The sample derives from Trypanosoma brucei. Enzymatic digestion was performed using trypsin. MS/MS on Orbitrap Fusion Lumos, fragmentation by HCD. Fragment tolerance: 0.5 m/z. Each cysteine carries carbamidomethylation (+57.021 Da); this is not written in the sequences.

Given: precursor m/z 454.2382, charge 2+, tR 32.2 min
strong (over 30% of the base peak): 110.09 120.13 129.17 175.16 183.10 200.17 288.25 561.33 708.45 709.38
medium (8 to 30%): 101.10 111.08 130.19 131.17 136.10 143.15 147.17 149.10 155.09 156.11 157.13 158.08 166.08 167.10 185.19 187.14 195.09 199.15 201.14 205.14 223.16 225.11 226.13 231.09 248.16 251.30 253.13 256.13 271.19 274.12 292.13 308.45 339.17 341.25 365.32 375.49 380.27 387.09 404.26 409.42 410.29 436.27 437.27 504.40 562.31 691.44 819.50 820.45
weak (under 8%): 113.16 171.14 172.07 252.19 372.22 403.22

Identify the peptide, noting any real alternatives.
AQFGSELR
Conf.: 99%

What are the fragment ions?
708.45  y6
561.33  y5
200.17  b2
183.10  b2-NH3
175.16  y1
288.25  y2
709.38  y6 M+1
120.13  immonium F
562.31  y5 M+1
271.19  y2-NH3
404.26  b4
504.40  y4

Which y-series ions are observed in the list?
y1, y2, y4, y5 and y6.

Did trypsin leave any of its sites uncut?
No missed cleavages.

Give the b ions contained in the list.
b2 and b4.

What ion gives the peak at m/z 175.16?
The ion observed at m/z 175.16 is y1. It represents the last residue (R), charge 1+.